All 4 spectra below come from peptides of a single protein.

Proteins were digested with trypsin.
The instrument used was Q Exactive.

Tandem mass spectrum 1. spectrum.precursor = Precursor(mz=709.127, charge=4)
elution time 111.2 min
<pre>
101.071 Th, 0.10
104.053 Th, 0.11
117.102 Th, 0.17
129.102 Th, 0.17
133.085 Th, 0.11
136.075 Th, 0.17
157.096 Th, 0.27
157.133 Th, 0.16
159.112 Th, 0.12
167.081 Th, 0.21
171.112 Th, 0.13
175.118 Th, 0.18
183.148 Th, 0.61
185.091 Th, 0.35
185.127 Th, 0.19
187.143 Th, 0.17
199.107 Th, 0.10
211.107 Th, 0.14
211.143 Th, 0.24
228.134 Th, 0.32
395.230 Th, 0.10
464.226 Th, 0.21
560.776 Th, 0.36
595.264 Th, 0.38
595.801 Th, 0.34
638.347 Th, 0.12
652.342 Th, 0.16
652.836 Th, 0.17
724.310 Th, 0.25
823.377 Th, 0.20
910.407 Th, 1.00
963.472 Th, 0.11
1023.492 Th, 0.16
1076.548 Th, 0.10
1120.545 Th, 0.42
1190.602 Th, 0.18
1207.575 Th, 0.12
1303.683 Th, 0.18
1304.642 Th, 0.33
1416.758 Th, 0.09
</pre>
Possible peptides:
- VQQMIHPGVEALLLPSPISVEMSAMR (near certain, 99%)
Interpreted peaks: 101.071 [imm Q] | 104.053 [imm M] | 129.102 [internal GV-CO] | 157.096 [internal GV] | 157.133 [internal AL-CO] | 167.081 [internal PS-H2O] | 175.118 [y1] | 183.148 [internal LP-CO] | 185.091 [internal PS] | 185.127 [internal AL] | 211.107 [b2-NH3] | 211.143 [internal LP] | 228.134 [b2] | 395.230 [internal LPSP] | 464.226 [y4] | 560.776 [y10^2] | 595.264 [y5] | 595.801 [b11^2] | 652.342 [b12^2] | 724.310 [y6] | 823.377 [y7] | 910.407 [y8] | 1023.492 [y9] | 1120.545 [y10] | 1190.602 [b11] | 1207.575 [y11] | 1303.683 [b12] | 1304.642 [y12] | 1416.758 [b13]

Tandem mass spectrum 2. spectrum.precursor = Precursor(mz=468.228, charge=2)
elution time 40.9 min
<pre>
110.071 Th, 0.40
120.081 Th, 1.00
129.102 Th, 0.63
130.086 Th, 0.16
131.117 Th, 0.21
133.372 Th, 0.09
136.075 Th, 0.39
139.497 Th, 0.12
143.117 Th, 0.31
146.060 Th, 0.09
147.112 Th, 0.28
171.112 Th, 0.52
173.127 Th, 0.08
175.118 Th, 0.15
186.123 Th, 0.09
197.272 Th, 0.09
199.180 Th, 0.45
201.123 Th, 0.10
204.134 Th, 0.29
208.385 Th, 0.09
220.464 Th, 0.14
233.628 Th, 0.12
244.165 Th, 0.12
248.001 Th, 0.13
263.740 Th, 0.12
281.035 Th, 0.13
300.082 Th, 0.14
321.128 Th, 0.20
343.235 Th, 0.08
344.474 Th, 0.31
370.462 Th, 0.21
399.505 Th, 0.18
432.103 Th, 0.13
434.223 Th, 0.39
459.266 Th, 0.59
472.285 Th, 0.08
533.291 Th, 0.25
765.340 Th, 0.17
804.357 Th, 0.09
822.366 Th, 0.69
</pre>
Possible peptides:
- LGCEVTEGK (near certain, 99%)
Interpreted peaks: 129.102 [y1-H2O] | 130.086 [y1-NH3] | 143.117 [a2] | 147.112 [y1] | 171.112 [b2] | 186.123 [y2-H2O] | 204.134 [y2] | 434.223 [y4] | 533.291 [y5] | 765.340 [y7] | 804.357 [y8-H2O] | 822.366 [y8]

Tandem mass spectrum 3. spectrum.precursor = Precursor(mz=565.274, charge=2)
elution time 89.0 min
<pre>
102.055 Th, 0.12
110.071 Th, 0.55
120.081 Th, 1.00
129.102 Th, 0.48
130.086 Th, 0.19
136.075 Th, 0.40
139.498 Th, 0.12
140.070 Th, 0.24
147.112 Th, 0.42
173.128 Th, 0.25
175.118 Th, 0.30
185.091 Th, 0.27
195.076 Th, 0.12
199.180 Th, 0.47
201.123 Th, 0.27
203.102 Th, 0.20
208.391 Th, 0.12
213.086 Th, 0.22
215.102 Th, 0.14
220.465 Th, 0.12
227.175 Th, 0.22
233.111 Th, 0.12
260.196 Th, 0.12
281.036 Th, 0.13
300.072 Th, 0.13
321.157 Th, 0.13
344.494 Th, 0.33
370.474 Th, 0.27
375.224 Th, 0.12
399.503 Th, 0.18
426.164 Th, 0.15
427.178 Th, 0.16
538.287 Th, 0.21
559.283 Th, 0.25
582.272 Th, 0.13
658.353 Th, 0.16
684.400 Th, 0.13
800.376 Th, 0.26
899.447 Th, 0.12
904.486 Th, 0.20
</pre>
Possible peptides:
- ETVDFYDLK (near certain, 99%)
Interpreted peaks: 102.055 [a1] | 120.081 [imm F] | 129.102 [y1-H2O] | 130.086 [y1-NH3] | 136.075 [imm Y] | 147.112 [y1] | 203.102 [a2] | 213.086 [b2-H2O] | 260.196 [y2] | 375.224 [y3] | 426.164 [internal DFY] | 427.178 [b4-H2O] | 538.287 [y4] | 800.376 [y6] | 899.447 [y7]

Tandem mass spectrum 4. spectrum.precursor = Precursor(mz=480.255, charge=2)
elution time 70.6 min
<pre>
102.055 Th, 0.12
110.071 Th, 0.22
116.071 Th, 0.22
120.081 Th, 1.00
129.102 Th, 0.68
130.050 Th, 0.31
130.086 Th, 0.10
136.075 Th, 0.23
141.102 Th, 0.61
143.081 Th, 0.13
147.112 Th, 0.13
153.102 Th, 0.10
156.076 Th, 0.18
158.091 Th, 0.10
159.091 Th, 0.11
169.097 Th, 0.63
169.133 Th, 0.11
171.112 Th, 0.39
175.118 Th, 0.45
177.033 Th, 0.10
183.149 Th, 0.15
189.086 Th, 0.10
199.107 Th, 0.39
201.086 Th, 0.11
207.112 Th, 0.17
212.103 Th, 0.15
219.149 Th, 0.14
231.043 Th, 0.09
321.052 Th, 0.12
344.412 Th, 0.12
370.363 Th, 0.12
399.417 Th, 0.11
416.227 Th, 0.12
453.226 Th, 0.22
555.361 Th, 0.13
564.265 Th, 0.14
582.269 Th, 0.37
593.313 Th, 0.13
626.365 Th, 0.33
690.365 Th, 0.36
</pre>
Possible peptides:
- APTPLWM(+15.99)K (near certain, 99%)
Interpreted peaks: 129.102 [y1-H2O] | 130.086 [y1-NH3] | 141.102 [a2] | 147.112 [y1] | 159.091 [imm W] | 169.097 [b2] | 416.227 [y3-CH4SO] | 593.313 [y4] | 626.365 [y5-CH4SO] | 690.365 [y5]

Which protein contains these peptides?
Phenylalanine--tRNA ligase beta subunit (pheT, Q8XE32, Escherichia coli).

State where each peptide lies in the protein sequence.
APTPLWMK (228-235), LGCEVTEGK (433-441), VQQMIHPGVEALLLPSPISVEMSAMR (520-545), ETVDFYDLK (610-618).

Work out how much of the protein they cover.
A total of 52 of 795 residues (7%).